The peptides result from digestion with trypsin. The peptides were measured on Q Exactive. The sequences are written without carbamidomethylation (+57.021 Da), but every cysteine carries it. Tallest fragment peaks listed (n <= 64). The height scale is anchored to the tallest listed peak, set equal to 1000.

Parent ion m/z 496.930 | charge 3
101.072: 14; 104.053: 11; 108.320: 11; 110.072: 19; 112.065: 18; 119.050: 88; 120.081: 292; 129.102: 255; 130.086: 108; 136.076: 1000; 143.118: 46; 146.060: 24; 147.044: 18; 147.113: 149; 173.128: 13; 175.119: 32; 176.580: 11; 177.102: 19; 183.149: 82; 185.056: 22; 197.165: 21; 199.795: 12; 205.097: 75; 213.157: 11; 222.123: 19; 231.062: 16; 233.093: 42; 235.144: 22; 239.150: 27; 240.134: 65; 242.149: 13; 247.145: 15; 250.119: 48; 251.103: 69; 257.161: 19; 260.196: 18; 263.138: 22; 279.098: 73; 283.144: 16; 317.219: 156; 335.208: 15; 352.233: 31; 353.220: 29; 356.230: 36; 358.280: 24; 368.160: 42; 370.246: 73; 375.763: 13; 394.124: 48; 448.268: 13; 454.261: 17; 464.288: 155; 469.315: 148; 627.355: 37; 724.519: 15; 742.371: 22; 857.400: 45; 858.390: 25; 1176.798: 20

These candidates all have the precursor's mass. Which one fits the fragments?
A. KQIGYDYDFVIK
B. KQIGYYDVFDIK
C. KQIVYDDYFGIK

Candidate C. Per candidate, the matched b and y ions number 4 for A, 4 for B and 10 for C.

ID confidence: confident, 99%
Explained peaks:
Imm-Y 136.076
Imm-F 120.081
y1-18 129.102
y3 317.219
y4 464.288
y1 147.113
b4 469.315
y1-17 130.086
int. FG 205.097
b3 370.246
int. YD 279.098
int. YD-28 251.103
b2-17 240.134
int. YDD 394.124
y7 857.400
int. YFG 368.160
y5 627.355
b3-18 352.233
b3-17 353.220
b2-18 239.150
y6 742.371
int. VY-28 235.144
int. VY 263.138
int. FG-28 177.102
b2 257.161
y2 260.196
int. DD 231.062
Imm-Q 101.072
int. QI 242.149